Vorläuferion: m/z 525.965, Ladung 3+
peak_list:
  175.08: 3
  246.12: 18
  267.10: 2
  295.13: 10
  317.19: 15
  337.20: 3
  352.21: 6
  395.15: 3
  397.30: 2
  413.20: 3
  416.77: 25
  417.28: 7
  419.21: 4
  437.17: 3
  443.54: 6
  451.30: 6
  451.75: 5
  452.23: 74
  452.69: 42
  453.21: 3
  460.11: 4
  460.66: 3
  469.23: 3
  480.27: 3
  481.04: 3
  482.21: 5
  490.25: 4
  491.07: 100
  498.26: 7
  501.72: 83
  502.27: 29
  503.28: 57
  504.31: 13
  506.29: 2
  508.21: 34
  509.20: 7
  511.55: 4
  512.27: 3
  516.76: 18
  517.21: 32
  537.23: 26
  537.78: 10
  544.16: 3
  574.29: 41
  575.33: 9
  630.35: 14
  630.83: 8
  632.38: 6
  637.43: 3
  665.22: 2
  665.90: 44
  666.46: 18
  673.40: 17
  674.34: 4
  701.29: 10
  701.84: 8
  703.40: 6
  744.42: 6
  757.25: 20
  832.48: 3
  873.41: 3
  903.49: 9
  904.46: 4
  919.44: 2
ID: [TMTpro]-DVLAEAVAWAAR - 99%
Molecular formula: C65[13C]7H115N17[15N]2O20; Theoretical neutral mass: 1574.8741 Da; Matched intensity: 53%; Cleavages seen: 9 of 11; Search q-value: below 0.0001; Protein's organism: Streptomyces formicae; Observed mass: 1574.873 Da; Residues the ladder does not order: D1-L3
Peak labels: y1 (175.08) | y2 (246.12) | y3 (317.19) | y6^2+ (337.20) | b5^2+ (416.77) | y8^2+ (437.17) | b6^2+ (452.23) | b7^2+ (501.72) | y4 (503.28) | y4 isotope (504.31) | b8^2+ (537.23) | y5 (574.29) | y5 isotope (575.33) | b9^2+ (630.35) | b3 (632.38) | b10^2+ (665.90) | y6 (673.40) | y6 isotope (674.34) | b11^2+ (701.29) | b4 (703.40) | y7 (744.42) | b5 (832.48) | y8 (873.41) | b6 (903.49) | b6 isotope (904.46)

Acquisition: The specimen is from Streptomyces formicae. The sample: material: whole-cell biomass; medium: SFM agar; time: 5 days growth. The protein sample was treated with trypsin for digestion. Fragment spectra were generated by CID and measured on Orbitrap Eclipse. Expect fragment mass errors of up to 0.5 m/z.